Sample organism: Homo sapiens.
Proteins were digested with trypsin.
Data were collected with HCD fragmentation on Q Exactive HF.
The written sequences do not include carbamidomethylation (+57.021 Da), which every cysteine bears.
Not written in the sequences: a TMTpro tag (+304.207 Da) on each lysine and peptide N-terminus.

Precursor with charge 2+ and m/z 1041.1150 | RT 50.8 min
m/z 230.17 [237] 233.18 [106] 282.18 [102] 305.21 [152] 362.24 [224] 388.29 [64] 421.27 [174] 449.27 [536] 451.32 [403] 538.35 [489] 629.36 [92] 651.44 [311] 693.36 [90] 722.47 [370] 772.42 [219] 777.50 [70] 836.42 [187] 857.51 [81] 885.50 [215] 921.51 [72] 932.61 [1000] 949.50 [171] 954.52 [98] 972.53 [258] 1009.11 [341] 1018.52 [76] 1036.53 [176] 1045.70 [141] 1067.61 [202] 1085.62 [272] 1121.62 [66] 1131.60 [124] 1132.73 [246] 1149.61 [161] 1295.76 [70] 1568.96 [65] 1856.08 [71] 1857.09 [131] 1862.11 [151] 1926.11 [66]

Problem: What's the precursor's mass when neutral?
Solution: That works out to 2080.215 Da: (m/z − 1.00728) × 2.

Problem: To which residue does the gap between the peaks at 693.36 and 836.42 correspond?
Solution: Gap: 143.06 | Match: glutamate (E) with methylation | Residue mass: 143.06

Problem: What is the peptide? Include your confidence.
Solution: GSPM(ox)E(me)ISLPIALSK
Probability correct: 0.90

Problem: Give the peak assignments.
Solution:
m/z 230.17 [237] [unknown] 233.18 [106] [unknown] 282.18 [102] [int. PIA] 305.21 [152] [tag ion] 362.24 [224] [b1] 388.29 [64] [unknown] 421.27 [174] [a2] 449.27 [536] [b2] 451.32 [403] [y1] 538.35 [489] [y2] 629.36 [92] [b4-CH4SO] 651.44 [311] [y3] 693.36 [90] [b4] 722.47 [370] [y4] 772.42 [219] [b5-CH4SO] 777.50 [70] [unknown] 836.42 [187] [b5] 857.51 [81] [unknown] 885.50 [215] [b6-CH4SO] 921.51 [72] [a6] 932.61 [1000] [y6] 949.50 [171] [b6] 954.52 [98] [unknown] 972.53 [258] [b7-CH4SO] 1009.11 [341] [prec-CH4SO 2+] 1018.52 [76] [b7-H2O] 1036.53 [176] [b7] 1045.70 [141] [y7] 1067.61 [202] [unknown] 1085.62 [272] [b8-CH4SO] 1121.62 [66] [a8] 1131.60 [124] [b8-H2O] 1132.73 [246] [y8] 1149.61 [161] [b8] 1295.76 [70] [b10-CH4SO] 1568.96 [65] [y12-CH4SO] 1856.08 [71] [unknown] 1857.09 [131] [unknown] 1862.11 [151] [unknown] 1926.11 [66] [unknown]

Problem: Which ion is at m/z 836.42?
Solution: mz=836.42; ion=b5; description=the first 5 residues (GSPME), charge 1+

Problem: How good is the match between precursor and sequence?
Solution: The calculated m/z comes out at 1041.1122, for an error of +2.7 ppm.

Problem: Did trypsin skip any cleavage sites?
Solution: None.

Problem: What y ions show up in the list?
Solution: y1, y2, y3, y4, y6, y7 and y8.